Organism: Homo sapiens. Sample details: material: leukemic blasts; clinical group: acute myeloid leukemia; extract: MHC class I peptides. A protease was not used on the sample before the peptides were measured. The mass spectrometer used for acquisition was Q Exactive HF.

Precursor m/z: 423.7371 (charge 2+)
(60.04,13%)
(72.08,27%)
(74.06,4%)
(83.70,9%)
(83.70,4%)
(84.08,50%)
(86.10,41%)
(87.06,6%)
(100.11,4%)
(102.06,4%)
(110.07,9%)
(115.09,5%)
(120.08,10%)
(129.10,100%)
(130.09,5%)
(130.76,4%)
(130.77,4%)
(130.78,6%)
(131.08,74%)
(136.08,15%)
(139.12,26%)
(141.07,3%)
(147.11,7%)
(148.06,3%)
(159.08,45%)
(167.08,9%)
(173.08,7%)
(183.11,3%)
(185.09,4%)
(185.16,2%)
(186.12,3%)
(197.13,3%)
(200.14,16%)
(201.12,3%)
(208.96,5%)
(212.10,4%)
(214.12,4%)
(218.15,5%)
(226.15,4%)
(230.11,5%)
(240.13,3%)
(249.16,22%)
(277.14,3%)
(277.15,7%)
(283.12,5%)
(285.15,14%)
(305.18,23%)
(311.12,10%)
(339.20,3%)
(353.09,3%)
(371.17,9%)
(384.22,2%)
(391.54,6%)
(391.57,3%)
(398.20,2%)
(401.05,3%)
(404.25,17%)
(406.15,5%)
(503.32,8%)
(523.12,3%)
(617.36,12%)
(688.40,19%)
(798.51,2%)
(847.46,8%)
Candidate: SAANVVSAK (confidence 0.99)
PTMs: none
Calculated monoisotopic mass: 845.4607 Da
Share of listed intensity explained: 62%
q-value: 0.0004
Source protein: E3 SUMO-protein ligase ZBED1 (ZBED1, O96006)
Residues: 624-632
Precursor neutral mass: 845.460 Da
Fragment ions:
60.04  a1
72.08  imm(V)
84.08  imm(K-NH3)
87.06  imm(N)
129.10  y1-H2O
130.09  y1-NH3
131.08  a2
141.07  b2-H2O
147.11  y1
159.08  b2
200.14  y2-H2O
201.12  y2-NH3
212.10  b3-H2O
218.15  y2
230.11  b3
285.15  internal ANV
305.18  y3
384.22  internal ANVV
404.25  y4
503.32  y5
617.36  y6
688.40  y7